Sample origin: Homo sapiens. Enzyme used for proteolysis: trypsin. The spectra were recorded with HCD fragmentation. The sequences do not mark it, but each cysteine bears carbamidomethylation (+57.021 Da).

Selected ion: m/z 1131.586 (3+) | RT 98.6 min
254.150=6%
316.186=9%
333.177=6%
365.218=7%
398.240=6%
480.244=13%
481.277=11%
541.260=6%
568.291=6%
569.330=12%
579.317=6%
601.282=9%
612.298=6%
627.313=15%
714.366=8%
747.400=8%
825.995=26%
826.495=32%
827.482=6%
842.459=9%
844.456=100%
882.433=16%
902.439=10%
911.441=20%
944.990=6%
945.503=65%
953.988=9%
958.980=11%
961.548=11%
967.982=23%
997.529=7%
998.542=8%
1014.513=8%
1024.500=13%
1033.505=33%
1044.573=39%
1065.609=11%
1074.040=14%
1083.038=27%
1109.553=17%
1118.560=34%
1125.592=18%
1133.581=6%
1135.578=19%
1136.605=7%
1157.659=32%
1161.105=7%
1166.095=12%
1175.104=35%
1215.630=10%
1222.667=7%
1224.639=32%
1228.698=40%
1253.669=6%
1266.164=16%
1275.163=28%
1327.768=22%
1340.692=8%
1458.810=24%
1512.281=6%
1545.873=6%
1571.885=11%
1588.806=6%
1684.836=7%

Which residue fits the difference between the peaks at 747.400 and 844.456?
Subtraction gives 97.056, which matches the residue mass of proline (P) (97.053).

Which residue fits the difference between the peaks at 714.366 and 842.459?
The residue mass of lysine (K) is 128.095, which matches the gap of 128.093.

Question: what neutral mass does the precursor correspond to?
3391.736 Da; that is (m/z − 1.00728) times 3.

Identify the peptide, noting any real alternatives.
1. ELKDDLKGDLSGHFEHLMVALVTPPAVFDAK [0.99]

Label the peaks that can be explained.
- 333.177: y3
- 480.244: y4
- 579.317: y5
- 747.400: y7
- 844.456: y8
- 945.503: y9
- 1044.573: y10
- 1157.659: y11
- 1228.698: y12
- 1327.768: y13
- 1458.810: y14
- 1571.885: y15
- 1133.581: y21²⁺
- 601.282: b5
- 714.366: b6
- 842.459: b7
- 1014.513: b9
- 1684.836: b15
- 911.441: b16²⁺
- 967.982: b17²⁺
- 1033.505: b18²⁺
- 1083.038: b19²⁺
- 1118.560: b20²⁺
- 1175.104: b21²⁺
- 1224.639: b22²⁺
- 1275.163: b23²⁺
- 627.313: b12-H2O²⁺
- 902.439: b16-H2O²⁺
- 958.980: b17-H2O²⁺
- 1024.500: b18-H2O²⁺
- 1074.040: b19-H2O²⁺
- 1109.553: b20-H2O²⁺
- 1166.095: b21-H2O²⁺
- 1215.630: b22-H2O²⁺
- 1266.164: b23-H2O²⁺
- 1125.592: p-H2O³⁺
- 365.218: int PPAV

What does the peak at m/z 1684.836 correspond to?
m/z 1684.836 is labelled b15, which refers to the first 15 residues (ELKDDLKGDLSGHFE), charge 1+.

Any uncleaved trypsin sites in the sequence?
The peptide has 2, after K3 and K7.

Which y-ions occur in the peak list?
y3, y4, y5, y7, y8, y9, y10, y11, y12, y13, y14, y15 and y21.

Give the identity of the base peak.
m/z 844.456: y8, the last 8 residues (PPAVFDAK), charge 1+.